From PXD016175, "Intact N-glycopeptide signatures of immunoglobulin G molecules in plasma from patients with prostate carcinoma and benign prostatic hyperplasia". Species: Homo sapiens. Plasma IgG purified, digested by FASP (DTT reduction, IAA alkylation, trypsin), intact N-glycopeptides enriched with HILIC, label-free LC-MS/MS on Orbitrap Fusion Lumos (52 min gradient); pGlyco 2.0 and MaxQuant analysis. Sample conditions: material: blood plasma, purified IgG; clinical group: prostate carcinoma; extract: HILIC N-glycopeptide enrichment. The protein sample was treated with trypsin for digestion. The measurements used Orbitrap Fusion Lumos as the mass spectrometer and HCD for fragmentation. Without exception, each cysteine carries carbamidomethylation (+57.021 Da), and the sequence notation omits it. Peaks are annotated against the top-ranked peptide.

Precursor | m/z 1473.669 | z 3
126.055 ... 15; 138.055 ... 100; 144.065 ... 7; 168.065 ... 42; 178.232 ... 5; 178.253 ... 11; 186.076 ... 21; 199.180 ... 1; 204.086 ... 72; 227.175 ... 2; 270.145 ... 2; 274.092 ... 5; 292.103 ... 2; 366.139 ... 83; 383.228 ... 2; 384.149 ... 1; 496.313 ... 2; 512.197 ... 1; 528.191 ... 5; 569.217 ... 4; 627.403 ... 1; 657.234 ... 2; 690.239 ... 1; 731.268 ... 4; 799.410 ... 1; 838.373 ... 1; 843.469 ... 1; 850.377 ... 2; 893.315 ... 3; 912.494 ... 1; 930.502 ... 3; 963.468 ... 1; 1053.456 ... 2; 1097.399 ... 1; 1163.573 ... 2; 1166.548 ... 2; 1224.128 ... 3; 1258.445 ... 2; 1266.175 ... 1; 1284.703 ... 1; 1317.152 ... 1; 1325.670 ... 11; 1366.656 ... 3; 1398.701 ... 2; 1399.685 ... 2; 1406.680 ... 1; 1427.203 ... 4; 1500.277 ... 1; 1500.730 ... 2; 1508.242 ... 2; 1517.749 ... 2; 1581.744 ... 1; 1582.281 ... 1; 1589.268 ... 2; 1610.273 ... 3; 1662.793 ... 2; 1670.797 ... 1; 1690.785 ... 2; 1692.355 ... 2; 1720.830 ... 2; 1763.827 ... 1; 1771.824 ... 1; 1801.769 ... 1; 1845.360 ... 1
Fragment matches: y8 850.377; y9 963.468; y11 1163.573; b2 227.175; b6 627.403; b8 843.469; b9 930.502; b13 1284.703; y15-NH3 1500.730; b5-H2O 496.313; b9-H2O 912.494; a2 199.180; oxonium HexNAc fragment 138.055; oxonium HexNAc fragment 144.065; oxonium HexNAc-2H2O 168.065; oxonium HexNAc-H2O 186.076; oxonium HexNAc 204.086; oxonium HexHexNAc 366.139; oxonium HexHexNAcFuc 512.197; oxonium Hex2HexNAc 528.191; Y0^2 1224.128; Y1^2 1325.670; Y1+Fuc^2 1398.701; Y2^2 1427.203; Y2+Fuc^2 1500.277; Y3^2 1508.242; Y4^2 1589.268
Best hit: LLISSLSESPASVSILSQADNTSK with an N-glycan of about 1972 Da, composition not settled
Est. probability: 0.90